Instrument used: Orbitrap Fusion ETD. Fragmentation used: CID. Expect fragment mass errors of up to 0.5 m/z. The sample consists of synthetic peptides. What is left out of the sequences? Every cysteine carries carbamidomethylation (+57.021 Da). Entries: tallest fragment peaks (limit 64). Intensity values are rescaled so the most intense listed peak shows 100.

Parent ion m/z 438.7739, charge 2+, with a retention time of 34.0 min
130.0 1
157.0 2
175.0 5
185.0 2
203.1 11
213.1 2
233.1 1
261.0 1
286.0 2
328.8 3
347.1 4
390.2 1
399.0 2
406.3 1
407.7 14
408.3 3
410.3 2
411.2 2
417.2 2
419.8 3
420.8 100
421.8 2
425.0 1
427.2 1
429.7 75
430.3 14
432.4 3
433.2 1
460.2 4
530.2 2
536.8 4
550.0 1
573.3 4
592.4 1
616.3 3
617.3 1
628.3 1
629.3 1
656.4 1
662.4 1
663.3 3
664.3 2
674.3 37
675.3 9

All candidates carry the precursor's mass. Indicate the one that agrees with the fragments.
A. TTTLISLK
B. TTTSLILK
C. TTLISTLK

The answer is A. The b and y ions that match come to 8 for A, 4 for B and 4 for C.

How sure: near certain, 99%
Ions assigned: 175.0 (a2), 185.0 (b2-H2O), 203.1 (b2), 347.1 (y3), 417.2 (b4), 429.7 (prec-H2O^2), 460.2 (y4), 530.2 (b5), 573.3 (y5), 674.3 (y6), 675.3 (y6 M+1)